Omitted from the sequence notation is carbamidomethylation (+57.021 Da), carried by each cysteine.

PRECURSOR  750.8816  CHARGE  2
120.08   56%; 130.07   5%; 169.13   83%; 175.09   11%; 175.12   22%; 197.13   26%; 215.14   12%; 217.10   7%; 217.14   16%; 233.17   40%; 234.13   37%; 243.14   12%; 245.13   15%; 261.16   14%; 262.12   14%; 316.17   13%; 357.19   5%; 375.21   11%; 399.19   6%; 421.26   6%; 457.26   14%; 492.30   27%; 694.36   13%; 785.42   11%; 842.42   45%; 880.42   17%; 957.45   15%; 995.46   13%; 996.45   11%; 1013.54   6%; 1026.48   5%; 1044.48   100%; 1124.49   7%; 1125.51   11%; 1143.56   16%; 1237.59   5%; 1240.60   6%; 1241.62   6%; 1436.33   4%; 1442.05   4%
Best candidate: LFPVSDGSNYFVR (0.99)
Monoisotopic mass: 1499.7409 Da; Error: +5.2 ppm; Protein: GPI-anchor transamidase component PIGT (PIGT, Q969N2); Neutral mass: 1499.749 Da
Marked peaks: imm. F (120.08) | PV-CO internal (169.13) | y1 (175.12) | PV internal (197.13) | FP-CO internal (217.14) | a2 (233.17) | FP internal (245.13) | b2 (261.16) | PVSD internal (399.19) | y3 (421.26) | y7 (842.42) | y8 (957.45) | y9-H2O (1026.48) | y9 (1044.48) | y11 (1240.60)

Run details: Species sampled: Homo sapiens. Spectra were acquired by HCD fragmentation.